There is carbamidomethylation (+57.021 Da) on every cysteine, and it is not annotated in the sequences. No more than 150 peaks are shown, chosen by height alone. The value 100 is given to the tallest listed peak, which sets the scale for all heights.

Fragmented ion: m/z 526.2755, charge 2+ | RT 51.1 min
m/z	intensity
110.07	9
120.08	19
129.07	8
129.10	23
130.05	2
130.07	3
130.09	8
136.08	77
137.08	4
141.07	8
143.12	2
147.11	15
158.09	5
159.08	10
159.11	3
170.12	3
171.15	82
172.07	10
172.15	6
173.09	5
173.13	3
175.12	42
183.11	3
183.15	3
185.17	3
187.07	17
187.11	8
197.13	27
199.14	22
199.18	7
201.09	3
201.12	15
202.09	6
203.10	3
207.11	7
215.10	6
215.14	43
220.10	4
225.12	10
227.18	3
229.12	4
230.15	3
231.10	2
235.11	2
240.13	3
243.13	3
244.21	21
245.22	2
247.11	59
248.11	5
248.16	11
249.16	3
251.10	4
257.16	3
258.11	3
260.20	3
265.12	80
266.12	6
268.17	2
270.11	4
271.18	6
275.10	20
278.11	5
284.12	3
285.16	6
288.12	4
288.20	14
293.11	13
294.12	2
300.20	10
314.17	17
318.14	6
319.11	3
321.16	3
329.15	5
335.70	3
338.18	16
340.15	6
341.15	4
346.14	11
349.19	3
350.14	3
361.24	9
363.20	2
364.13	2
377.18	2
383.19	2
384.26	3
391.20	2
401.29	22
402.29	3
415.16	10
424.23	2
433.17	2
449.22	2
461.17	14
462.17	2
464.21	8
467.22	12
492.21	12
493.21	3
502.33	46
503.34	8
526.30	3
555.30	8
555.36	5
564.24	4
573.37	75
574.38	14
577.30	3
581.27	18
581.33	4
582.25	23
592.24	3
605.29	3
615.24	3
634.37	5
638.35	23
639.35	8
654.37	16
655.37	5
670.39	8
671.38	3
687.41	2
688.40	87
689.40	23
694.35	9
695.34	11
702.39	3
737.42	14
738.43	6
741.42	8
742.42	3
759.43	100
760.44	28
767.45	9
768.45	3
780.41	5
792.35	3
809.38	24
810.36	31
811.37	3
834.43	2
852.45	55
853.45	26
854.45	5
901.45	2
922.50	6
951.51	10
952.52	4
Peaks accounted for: 175.12 (y1) | 288.20 (y2) | 401.29 (y3) | 502.33 (y4) | 573.37 (y5) | 688.40 (y6) | 759.43 (y7) | 922.50 (y8) | 293.11 (b2) | 158.09 (y1-NH3) | 271.18 (y2-NH3) | 384.26 (y3-NH3) | 555.36 (y5-H2O) | 670.39 (y6-H2O) | 335.70 (y6-H2O^2+) | 741.42 (y7-H2O) | 275.10 (b2-H2O) | 346.14 (b3-H2O) | 461.17 (b4-H2O) | 265.12 (a2) | 159.08 (int(AN(deam)-CO)) | 173.09 (int(AT)) | 187.07 (int(AN(deam))) | 197.13 (int(TL-H2O)) | 199.18 (int(LL-CO)) | 207.11 (int(YA-CO)) | 215.14 (int(TL)) | 227.18 (int(LL)) | 235.11 (int(YA)) | 258.11 (int(AN(deam)A)) | 270.11 (int(N(deam)AT-H2O)) | 288.12 (int(N(deam)AT)) | 350.14 (int(YAN(deam))) | 136.08 (immonium Y) | 137.08 (immonium Y iso1) | 266.12 (a2 iso1) | 294.12 (b2 iso1) | 402.29 (y3 iso1) | 462.17 (b4-H2O iso1) | 503.34 (y4 iso1) | 574.38 (y5 iso1) | 689.40 (y6 iso1) | 760.44 (y7 iso1)
Candidates, best first: {"EYAN(deam)ATLLR": "99%"}
Mods: deamidation on N4
Monoisotopic mass: 1050.5346 Da
Precursor error: +1.8 ppm
Explained intensity: 48%
Species: Entamoeba histolytica
Precursor neutral mass: 1050.536 Da

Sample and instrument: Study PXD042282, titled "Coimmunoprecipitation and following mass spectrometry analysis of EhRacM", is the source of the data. Material from Entamoeba histolytica HM-1:IMSS was analysed. Experimental condition: strain: HM-1:IMSS; material: trophozoites; genotype: HA-EhRacM overexpression; treatment: DSP crosslinking; medium: BIS medium; extract: anti-HA co-immunoprecipitation eluate. Cleaved with trypsin. Acquisition was done on Orbitrap Fusion Lumos.